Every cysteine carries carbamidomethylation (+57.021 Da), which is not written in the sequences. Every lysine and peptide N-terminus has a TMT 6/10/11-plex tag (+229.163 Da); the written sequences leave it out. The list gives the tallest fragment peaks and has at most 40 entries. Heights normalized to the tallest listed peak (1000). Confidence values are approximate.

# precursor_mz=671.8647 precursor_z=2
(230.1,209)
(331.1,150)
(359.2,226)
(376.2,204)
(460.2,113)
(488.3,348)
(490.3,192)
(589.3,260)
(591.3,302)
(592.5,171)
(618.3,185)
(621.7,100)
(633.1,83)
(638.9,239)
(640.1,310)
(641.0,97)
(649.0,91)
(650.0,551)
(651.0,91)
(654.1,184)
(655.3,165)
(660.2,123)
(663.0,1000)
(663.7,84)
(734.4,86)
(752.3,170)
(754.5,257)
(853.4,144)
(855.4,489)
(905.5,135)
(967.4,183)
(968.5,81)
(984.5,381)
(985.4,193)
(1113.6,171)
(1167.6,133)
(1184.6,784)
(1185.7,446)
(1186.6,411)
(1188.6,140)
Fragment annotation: 331.1 a1; 359.2 b1; 376.2 y1; 460.2 a2; 488.3 b2; 490.3 y2; 589.3 b3; 591.3 y3; 663.0 parent-H2O++; 734.4 b4-H2O; 752.3 b4; 754.5 y4; 853.4 b5; 855.4 y5; 967.4 b6; 968.5 b6 isotope; 984.5 y6; 985.4 y6 isotope
Sequence: EETYTNK, 0.99
Mods: only the fixed ones; Molecular formula: C53[13C]8H97N11[15N]2O20; Monoisotopic mass: 1341.7182 Da; Mass error: -2.5 ppm; Matched intensity: 49%; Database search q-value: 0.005; Species: Rattus norvegicus

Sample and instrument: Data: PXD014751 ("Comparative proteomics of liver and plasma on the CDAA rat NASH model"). The analysed material came from Rattus norvegicus. Conditions of this sample: strain: Han Wistar (RjHan:WI); time: 12 weeks on diet; diet: CDAA and CSAA animals mixed in one TMT plex. Digest: trypsin. The instrument was Orbitrap Fusion Lumos, and the fragmentation method was CID. Expect fragment mass errors of up to 0.5 m/z.